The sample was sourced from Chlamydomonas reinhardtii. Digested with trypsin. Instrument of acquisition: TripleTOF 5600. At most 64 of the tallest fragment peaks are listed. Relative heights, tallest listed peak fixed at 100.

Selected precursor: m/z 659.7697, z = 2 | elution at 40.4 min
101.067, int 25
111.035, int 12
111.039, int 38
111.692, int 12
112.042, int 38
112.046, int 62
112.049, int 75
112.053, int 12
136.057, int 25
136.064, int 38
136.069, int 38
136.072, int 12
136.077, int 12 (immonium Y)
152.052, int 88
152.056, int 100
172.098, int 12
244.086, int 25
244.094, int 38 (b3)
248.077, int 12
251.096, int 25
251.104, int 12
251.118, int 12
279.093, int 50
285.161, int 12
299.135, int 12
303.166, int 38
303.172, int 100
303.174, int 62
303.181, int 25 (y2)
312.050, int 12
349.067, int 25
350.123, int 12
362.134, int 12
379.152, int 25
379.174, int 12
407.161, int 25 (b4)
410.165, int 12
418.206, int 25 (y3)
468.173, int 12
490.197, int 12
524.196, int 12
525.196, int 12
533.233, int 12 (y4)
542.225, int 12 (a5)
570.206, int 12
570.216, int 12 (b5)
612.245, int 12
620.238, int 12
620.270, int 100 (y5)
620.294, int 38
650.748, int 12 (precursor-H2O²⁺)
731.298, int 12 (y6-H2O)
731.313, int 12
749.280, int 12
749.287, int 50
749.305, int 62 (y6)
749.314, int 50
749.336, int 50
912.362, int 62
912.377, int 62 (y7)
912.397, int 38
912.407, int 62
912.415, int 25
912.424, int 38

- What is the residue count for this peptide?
  11 residues in total.

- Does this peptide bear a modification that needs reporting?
  No reportable modification.

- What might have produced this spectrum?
  GADYYESDDQR (secure, 99%)

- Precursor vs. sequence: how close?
  The calculated m/z is 659.7627, so the error is +10.5 ppm.